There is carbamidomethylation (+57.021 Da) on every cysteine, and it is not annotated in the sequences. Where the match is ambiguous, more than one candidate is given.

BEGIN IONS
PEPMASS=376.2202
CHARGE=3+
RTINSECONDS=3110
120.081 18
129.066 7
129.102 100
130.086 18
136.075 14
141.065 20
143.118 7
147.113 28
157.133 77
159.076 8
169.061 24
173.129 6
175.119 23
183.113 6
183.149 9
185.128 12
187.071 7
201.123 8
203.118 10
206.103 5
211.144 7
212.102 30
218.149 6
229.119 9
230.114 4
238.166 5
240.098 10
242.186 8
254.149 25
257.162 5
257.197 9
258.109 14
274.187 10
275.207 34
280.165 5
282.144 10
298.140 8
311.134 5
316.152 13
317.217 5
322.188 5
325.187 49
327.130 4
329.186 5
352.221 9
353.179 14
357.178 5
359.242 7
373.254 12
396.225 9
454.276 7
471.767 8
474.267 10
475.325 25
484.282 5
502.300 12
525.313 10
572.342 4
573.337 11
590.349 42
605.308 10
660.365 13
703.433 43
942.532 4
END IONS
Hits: {"ALN[Ammonia-loss]AALDSIKK": "75%"}
Neutral mass: 1125.639 Da
Ion assignments: 129.102 y1-H2O, 157.133 a2, 325.187 a4, 703.433 y6, 590.349 y5, 275.207 y2, 147.113 y1, 254.149 a3, 475.325 y4, 130.086 y1-NH3, 353.179 b4, 316.152 internal-LDS, 185.128 b2, 240.098 internal-N[Ammonia-loss]AA, 282.144 b3, 257.197 y2-H2O, 352.221 y6++, 471.767 y9++, 298.140 internal-LDS-H2O, 238.166 y4++, 572.342 y5-H2O, 942.532 y9

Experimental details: Taxon: Cupriavidus metallidurans CH34. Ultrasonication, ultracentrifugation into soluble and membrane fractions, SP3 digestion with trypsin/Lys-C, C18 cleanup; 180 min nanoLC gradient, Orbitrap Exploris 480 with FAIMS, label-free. The sample: medium: Tris-buffered mineral salt medium with sodium gluconate. The peptides result from digestion with trypsin. Spectra were recorded on Orbitrap Exploris 480 using HCD fragmentation.